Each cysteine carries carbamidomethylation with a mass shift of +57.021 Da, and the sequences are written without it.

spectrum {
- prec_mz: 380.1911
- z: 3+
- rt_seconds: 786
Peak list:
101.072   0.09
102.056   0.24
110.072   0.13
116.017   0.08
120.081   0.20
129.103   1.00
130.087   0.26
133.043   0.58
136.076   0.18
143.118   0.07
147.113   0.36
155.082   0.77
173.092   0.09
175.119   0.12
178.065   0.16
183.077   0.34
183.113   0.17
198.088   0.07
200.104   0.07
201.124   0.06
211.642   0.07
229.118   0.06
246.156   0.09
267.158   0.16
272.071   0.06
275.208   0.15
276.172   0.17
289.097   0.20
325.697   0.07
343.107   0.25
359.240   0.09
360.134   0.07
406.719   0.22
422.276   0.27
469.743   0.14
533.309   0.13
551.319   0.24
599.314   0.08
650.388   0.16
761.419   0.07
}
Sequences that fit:
1. EACQVEFKK, 0.99
Modifications: only the fixed ones; Monoisotopic mass: 1137.5488 Da; Error: +2.3 ppm; Cleavages seen: 6 of 8; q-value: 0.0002; Source protein: Betaine--homocysteine S-methyltransferase 1-like (LOC116294619, A0A6P8HSE7); Location: 129-137; Precursor neutral mass: 1137.551 Da
Ion assignments: 147.113 is y_1, 275.208 is y_2, 422.276 is y_3, 211.642 is y_3^2, 551.319 is y_4, 650.388 is y_5, 325.697 is y_5^2, 469.743 is y_7^2, 129.103 is y_1-H2O, 130.087 is y_1-NH3, 533.309 is y_4-H2O, 267.158 is y_4-H2O^2, 761.419 is y_6-NH3, 183.077 is b_2-H2O, 343.107 is b_3-H2O, 102.056 is a_1, 173.092 is a_2, 201.124 is int VE-CO, 229.118 is int VE, 276.172 is int FK, 289.097 is int CQ, 360.134 is int ACQ, 101.072 is Q immonium, 120.081 is F immonium, 133.043 is C(cam) immonium

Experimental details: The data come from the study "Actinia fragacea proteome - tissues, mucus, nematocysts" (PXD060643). The sample was sourced from Actinia fragacea. Experimental condition: extract: SDT buffer protein extract, trypsin digest. The digesting enzyme was trypsin. Instrument used: Q Exactive HF. Fragmentation used: HCD.